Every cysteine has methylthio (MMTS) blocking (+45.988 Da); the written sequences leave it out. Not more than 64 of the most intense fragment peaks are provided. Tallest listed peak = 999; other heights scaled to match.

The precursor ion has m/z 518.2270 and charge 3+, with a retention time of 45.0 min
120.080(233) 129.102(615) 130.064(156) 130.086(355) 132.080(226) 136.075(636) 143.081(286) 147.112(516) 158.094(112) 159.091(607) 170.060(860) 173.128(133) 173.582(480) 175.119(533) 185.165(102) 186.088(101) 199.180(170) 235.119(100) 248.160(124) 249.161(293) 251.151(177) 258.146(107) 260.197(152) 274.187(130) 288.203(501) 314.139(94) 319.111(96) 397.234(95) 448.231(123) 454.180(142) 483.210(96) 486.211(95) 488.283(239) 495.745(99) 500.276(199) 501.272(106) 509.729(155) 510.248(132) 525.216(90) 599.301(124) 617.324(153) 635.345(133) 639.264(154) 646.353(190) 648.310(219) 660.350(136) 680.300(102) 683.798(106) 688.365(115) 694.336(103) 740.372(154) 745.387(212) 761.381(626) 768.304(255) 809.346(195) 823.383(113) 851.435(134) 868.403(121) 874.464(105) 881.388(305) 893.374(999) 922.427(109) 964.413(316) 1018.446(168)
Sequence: WANYHLENAGCTK (confidence 99%)
Molecular formula: C67H97N19O20S2 | Precursor error: -0.4 ppm | Share of listed intensity explained: 29% | Cleavages seen: 9 of 12 | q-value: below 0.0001 | Protein's organism: Mus musculus | Order taken from the database: A2-Y4, G10-C11
What each peak is: 147.112 y1; 248.160 y2; 454.180 y4; 525.216 y5; 639.264 y6; 768.304 y7; 881.388 y8; 1018.446 y9; 509.729 y9^2; 683.798 y12^2; 129.102 y1-H2O; 130.086 y1-NH3; 486.211 int ANYH; 136.075 Imm-Y; 159.091 Imm-W

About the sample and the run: The sample was obtained from Mus musculus. Experimental condition: material: lacrimal gland; strain: NOR/LtJ (NOD-derived); health: Sjögren's disease model (dry eye); time: 38 weeks of age; extract: urea lysate, S-Trap tryptic digest. The digestion used trypsin. Which instrument and fragmentation? Orbitrap Fusion ETD and HCD.